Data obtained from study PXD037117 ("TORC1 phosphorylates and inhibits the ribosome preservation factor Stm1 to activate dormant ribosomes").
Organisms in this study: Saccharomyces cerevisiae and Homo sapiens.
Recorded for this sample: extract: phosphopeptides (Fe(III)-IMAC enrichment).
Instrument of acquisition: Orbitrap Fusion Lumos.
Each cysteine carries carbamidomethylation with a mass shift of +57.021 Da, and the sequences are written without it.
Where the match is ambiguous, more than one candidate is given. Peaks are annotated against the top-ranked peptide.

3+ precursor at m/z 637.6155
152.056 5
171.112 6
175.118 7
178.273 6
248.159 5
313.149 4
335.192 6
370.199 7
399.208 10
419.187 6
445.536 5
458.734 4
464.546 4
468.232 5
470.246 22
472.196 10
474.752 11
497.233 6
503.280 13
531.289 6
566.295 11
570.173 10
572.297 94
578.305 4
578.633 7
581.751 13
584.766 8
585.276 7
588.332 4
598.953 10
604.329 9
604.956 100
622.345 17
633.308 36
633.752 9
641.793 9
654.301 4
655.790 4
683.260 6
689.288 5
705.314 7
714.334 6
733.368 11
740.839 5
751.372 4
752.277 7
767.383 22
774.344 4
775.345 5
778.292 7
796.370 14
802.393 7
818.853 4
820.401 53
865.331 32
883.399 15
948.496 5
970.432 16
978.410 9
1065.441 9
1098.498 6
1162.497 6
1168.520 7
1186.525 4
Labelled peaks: 248.159 y2, 335.192 y3, 472.196 b4-98, 474.752 y9(2+), 497.233 b8-98(2+), 503.280 y5, 531.289 y10(2+), 570.173 b4, 585.276 b5-98, 604.329 y6, 604.956 prec-98(3+), 622.345 y12-98(2+), 655.790 b11-98(2+), 683.260 b5, 733.368 y7, 752.277 b6-98, 802.393 y8-18, 820.401 y8, 948.496 y9
Shortlist:
1. RMS(ph)DLS(ph)LKSETPASTK: firm
Molecular formula: C72H129N21O33P2S
Mass error: -0.6 ppm
Explained intensity: 37%
Bond coverage: 10 of 15
Neutral mass: 1909.825 Da
Order not shown by the fragments: R1-D4, P12-A13, T15-K16